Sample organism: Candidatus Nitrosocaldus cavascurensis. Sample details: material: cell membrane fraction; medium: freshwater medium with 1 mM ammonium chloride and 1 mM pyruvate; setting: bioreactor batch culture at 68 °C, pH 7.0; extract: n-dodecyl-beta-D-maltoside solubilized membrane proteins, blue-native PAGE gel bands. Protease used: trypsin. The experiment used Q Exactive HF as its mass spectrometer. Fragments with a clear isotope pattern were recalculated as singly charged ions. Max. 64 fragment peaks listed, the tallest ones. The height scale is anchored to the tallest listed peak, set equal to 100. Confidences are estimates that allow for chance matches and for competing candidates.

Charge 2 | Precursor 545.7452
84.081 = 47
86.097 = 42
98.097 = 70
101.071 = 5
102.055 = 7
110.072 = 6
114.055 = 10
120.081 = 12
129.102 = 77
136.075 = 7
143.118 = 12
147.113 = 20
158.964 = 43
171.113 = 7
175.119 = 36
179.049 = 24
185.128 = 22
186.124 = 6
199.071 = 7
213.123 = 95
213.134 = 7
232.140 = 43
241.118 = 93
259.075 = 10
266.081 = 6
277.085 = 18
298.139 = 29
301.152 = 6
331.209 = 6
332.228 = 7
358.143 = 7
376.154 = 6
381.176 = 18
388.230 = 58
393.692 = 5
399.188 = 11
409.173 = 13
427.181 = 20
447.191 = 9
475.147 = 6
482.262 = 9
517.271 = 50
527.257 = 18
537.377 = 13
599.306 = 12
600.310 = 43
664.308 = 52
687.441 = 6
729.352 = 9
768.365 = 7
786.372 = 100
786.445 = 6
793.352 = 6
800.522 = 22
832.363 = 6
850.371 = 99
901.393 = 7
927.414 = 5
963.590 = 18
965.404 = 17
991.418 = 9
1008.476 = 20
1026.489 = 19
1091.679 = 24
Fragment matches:
y1 175.119
y2 232.140
y3 331.209
y4 388.230
y5 517.271
y6 664.308
y7 793.352
y8 850.371
y9 965.404
b2 241.118
b3 298.139
b4 427.181
y6-CH4SO 600.310
y7-CH4SO 729.352
y8-CH4SO 786.372
y8-H2O 832.363
b4-H2O 409.173
a1 98.097
a2 213.123
a4 399.188
int. EM(ox)-H2O 259.075
int. EM(ox) 277.085
immonium E 102.055
Peptide call: (+26)-VDGEM(ox)EGVGR [highly likely]
PTMs: an acetaldehyde adduct on the N-terminus and oxidation on M5; Precursor error: -0.2 ppm; Bonds covered: 9 of 9; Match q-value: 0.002; Protein match: Putative subtilase family protein (NCAV_0189, A0A2K5AP55); Protein positions: 1232-1241; Taxon: Candidatus Nitrosocaldus; Neutral mass: 1089.476 Da; Order not fixed by the main ion series: none